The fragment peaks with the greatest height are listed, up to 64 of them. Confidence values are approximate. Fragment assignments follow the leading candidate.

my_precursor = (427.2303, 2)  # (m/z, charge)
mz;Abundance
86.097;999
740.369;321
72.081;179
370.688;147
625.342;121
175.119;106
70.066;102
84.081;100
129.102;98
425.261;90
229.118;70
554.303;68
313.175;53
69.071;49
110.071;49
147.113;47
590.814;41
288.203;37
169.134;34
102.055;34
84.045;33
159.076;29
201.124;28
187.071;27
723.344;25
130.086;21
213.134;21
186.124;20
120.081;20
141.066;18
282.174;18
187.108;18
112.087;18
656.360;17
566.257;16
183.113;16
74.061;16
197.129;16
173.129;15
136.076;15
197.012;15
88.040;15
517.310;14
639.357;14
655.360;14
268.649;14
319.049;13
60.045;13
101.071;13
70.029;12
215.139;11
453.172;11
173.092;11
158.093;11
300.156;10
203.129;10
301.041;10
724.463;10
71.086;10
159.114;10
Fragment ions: 175.119 -> y1 +R, 288.203 -> y2 +I, 425.261 -> y3 +H, 554.303 -> y4 +E, 625.342 -> y5 +A, 313.175 -> y5++, 740.369 -> y6 +N[Deamidated], 370.688 -> y6++, 229.118 -> b2 +IN[Deamidated], 300.156 -> b3 +A, 566.257 -> b5 +EH, 158.093 -> y1-NH3, 268.649 -> y4-H2O++, 723.344 -> y6-NH3, 201.124 -> a2, 159.076 -> internal N[Deamidated]A-CO, 187.071 -> internal N[Deamidated]A, 453.172 -> internal N[Deamidated]AEH, 84.045 -> immonium E-H2O, 86.097 -> immonium L/I, 102.055 -> immonium E, 110.071 -> immonium H, 112.087 -> immonium R-NH3
Ranked matches:
* IN[Deamidated]AEHIR: confident
Modified residues: deamidation on N2; Explained intensity: 68%; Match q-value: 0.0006; Measured neutral mass: 852.446 Da; Residues whose order the peaks leave open: none

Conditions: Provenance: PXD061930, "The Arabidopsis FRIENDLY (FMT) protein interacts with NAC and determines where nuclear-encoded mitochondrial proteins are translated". The specimen is from Arabidopsis thaliana. The sample: material: seedlings; time: 8 days growth, 6 h biotin labelling; medium: liquid medium; extract: streptavidin-purified biotinylated proteins, on-bead trypsin digest. The protein sample was treated with trypsin for digestion. Acquisition instrument: Q Exactive Plus.